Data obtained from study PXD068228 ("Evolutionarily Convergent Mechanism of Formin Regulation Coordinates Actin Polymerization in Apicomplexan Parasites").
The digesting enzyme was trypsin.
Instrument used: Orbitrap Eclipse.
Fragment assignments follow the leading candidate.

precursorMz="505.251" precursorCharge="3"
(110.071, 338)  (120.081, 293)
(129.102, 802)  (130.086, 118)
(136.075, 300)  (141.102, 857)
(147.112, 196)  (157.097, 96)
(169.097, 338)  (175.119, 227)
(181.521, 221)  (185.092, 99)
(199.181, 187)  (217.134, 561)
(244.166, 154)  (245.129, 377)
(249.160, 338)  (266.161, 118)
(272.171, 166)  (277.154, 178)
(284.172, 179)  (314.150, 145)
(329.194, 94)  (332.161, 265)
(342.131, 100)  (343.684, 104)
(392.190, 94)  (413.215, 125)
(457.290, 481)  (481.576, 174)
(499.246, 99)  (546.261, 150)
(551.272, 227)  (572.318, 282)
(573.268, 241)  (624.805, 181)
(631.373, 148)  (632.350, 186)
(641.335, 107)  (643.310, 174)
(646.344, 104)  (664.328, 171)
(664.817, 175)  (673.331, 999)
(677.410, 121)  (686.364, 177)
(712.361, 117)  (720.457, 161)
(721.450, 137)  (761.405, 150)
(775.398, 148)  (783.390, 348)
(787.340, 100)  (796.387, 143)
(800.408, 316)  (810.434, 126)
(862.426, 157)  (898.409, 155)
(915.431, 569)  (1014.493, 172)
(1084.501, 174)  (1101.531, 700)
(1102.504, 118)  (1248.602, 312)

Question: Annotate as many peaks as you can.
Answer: [(120.081, "F immonium"), (129.102, "y1-H2O"), (130.086, "y1-NH3"), (141.102, "a2"), (147.112, "y1"), (169.097, "b2"), (217.134, "internal-PF-CO"), (244.166, "y2"), (245.129, "internal-PF"), (314.150, "internal-PFS-H2O"), (332.161, "internal-PFS"), (343.684, "y6++"), (392.190, "y7-NH3++"), (413.215, "b4"), (457.290, "y4"), (481.576, "y13+++"), (499.246, "precursor-H2O+++"), (546.261, "internal-PFSVD"), (551.272, "y10++"), (572.318, "y5"), (624.805, "y11++"), (643.310, "internal-PPFSVD"), (664.328, "y12-H2O++"), (664.817, "y12-NH3++"), (673.331, "y12++"), (686.364, "y6"), (800.408, "y7"), (898.409, "y8-NH3"), (915.431, "y8"), (1014.493, "y9"), (1084.501, "y10-NH3"), (1101.531, "y10"), (1248.602, "y11")]

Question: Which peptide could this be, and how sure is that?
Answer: APPFSVDNNDGRPK
Confidence: 0.99